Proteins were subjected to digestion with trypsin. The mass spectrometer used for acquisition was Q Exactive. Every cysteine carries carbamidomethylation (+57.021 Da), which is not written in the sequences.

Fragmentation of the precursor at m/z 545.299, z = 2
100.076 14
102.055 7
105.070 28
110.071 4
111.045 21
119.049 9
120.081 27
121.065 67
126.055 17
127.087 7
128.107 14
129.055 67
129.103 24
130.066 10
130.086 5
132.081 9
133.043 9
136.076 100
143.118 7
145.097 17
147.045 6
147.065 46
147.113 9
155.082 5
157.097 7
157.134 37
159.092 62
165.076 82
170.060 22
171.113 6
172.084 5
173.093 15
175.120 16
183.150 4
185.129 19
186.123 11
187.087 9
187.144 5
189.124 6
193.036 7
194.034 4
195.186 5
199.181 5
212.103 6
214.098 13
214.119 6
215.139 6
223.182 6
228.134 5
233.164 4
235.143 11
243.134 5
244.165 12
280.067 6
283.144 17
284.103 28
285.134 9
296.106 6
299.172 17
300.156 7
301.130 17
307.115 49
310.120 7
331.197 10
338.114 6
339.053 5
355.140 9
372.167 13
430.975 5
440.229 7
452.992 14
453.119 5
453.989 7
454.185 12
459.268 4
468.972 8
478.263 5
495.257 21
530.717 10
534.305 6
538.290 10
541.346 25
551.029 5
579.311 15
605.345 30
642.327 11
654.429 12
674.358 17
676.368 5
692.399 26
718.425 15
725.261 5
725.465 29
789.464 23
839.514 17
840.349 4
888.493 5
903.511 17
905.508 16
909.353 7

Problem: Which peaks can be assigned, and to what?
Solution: 175.120 -> y_1, 534.305 -> y_4, 605.345 -> y_5, 718.425 -> y_6, 789.464 -> y_7, 903.511 -> y_8, 301.130 -> b_2, 372.167 -> b_3, 541.346 -> y_5-CH4SO, 654.429 -> y_6-CH4SO, 725.465 -> y_7-CH4SO, 839.514 -> y_8-CH4SO, 284.103 -> b_2-NH3, 355.140 -> b_3-NH3, 159.092 -> imm W

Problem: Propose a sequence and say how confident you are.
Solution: WNAIAM[+15.9949]VLR
P(correct): 99%